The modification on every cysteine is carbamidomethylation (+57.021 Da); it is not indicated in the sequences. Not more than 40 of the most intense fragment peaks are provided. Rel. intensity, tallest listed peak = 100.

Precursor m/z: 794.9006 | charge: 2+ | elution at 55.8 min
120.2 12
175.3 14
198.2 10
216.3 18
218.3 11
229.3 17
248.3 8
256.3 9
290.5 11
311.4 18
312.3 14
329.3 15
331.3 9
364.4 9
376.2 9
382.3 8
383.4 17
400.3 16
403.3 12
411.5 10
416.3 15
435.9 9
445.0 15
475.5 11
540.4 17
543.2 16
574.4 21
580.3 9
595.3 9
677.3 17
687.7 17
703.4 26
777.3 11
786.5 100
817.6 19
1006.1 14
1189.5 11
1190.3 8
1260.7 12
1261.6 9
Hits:
1. QSLACIVNYHLDR [very strong]
PTMs: only the fixed ones; Elemental formula: C68H109N21O21S; Mass error: +2.4 ppm; Bond coverage: 9 of 12; Taxon: Mus musculus; Measured neutral mass: 1587.787 Da
What each peak is:
175.3: y1
290.5: y2
403.3: y3
540.4: y4
703.4: y5
817.6: y6
1189.5: y9
595.3: y9^2+
1260.7: y10
687.7: y11^2+
216.3: b2
329.3: b3
400.3: b4
198.2: b2-18
311.4: b3-18
382.3: b4-18
383.4: b4-17
543.2: b5-17
1261.6: y10 isotope

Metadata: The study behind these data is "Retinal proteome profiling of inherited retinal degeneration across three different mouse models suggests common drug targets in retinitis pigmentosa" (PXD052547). Organism(s): Mus musculus. Recorded for this sample: material: retina; genotype: RhoP23H/WT heterozygous; health: retinitis pigmentosa model (autosomal dominant). The digest was prepared with trypsin. The peptide ions were fragmented by HCD; the mass spectrometer was Orbitrap Fusion Lumos. MS2 resolution: low (0.5 m/z tolerance).